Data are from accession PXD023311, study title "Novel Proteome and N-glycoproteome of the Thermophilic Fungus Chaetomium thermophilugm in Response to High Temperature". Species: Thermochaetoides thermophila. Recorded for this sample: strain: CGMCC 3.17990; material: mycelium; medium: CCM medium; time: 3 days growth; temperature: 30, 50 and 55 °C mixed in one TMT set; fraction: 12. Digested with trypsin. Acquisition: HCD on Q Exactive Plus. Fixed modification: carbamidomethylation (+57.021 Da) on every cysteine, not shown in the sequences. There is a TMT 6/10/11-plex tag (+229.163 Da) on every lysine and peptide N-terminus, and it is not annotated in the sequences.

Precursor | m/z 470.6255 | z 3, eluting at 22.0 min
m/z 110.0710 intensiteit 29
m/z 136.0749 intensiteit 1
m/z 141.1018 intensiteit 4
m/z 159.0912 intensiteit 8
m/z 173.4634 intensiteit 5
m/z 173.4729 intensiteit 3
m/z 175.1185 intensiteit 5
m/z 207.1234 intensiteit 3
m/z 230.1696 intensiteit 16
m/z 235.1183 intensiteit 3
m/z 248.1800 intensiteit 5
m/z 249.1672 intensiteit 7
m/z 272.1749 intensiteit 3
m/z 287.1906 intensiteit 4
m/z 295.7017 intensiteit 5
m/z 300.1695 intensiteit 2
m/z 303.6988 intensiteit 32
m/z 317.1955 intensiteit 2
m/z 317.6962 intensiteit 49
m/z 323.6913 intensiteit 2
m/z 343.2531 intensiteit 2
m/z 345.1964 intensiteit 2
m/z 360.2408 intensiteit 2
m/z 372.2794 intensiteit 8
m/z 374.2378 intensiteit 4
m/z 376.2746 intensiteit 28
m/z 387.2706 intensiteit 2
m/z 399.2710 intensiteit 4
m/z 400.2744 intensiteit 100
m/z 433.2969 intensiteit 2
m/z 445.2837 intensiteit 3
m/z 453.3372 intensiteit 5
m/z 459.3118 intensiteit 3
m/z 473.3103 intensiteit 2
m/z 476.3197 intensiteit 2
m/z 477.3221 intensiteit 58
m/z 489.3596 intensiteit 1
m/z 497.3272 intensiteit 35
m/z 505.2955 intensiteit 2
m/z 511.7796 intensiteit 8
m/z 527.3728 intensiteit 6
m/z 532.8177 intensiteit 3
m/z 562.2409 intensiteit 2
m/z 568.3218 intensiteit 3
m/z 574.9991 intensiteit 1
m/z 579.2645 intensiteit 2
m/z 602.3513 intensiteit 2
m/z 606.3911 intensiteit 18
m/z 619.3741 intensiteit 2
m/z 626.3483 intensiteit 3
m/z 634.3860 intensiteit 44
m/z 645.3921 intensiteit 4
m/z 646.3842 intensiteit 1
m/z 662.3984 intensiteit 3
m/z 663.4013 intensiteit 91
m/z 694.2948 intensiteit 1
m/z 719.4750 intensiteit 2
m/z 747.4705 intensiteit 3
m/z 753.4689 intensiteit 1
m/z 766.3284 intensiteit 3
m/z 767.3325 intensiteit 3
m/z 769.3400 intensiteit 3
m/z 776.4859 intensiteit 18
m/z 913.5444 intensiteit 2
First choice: GLPHIWTK (99%)
Modifications: only the fixed ones
Calculated monoisotopic mass: 1408.8597 Da
Precursor mass error: -3.5 ppm
Bonds covered: 7 of 7
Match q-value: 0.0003
Measured neutral mass: 1408.855 Da
Order not fixed by the main ion series: none
Peak identities:
  376.2746 y1
  477.3221 y2
  663.4013 y3
  776.4859 y4
  913.5444 y5
  287.1906 b1
  400.2744 b2
  497.3272 b3
  634.3860 b4
  317.6962 b4^2
  747.4705 b5
  374.2378 b5^2
  459.3118 y2-H2O
  645.3921 y3-H2O
  323.6913 y3-NH3^2
  372.2794 a2
  606.3911 a4
  719.4750 a5
  207.1234 internal PH-CO
  235.1183 internal PH
  272.1749 internal IW-CO
  300.1695 internal IW
  110.0710 immonium H
  159.0912 immonium W
  230.1696 tag ion